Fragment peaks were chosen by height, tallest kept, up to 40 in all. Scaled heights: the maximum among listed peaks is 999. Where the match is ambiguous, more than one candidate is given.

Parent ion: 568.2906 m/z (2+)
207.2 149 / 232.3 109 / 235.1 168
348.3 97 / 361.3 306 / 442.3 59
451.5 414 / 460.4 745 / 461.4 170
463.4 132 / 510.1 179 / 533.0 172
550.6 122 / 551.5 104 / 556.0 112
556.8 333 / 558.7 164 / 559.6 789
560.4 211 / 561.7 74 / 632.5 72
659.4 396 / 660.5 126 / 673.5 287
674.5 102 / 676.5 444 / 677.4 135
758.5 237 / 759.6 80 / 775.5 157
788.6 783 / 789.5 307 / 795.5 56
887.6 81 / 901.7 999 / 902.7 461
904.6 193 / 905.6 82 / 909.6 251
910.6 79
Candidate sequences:
1. AYLDNVVEGR (confidence 99%)
Modifications: none
Precursor error: -0.3 ppm
Cleavages seen: 7 of 9
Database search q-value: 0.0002
Taxon: Selaginella moellendorffii
Observed mass: 1134.567 Da
Identified fragments:
207.2: a2
232.3: y2
348.3: b3
361.3: y3
451.5: y8^2+
460.4: y4
461.4: y4 isotope
463.4: b4
533.0: y9^2+
559.6: prec-18^2+
659.4: b6-17
660.5: b6-17 isotope
673.5: y6
674.5: y6 isotope
676.5: b6
677.4: b6 isotope
758.5: b7-17
759.6: b7-17 isotope
775.5: b7
788.6: y7
789.5: y7 isotope
887.6: b8-17
901.7: y8
902.7: y8 isotope
904.6: b8
905.6: b8 isotope

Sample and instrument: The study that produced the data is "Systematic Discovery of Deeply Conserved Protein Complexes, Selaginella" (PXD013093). Sample origin: Selaginella moellendorffii. Sample details: run type: fraction series; material: green tissue; extract: native protein extract, size exclusion chromatography; fraction: SEC fraction 05. The digest was prepared with trypsin. For these measurements the instrument was Orbitrap Fusion Lumos. Expect fragment mass errors of up to 0.5 m/z.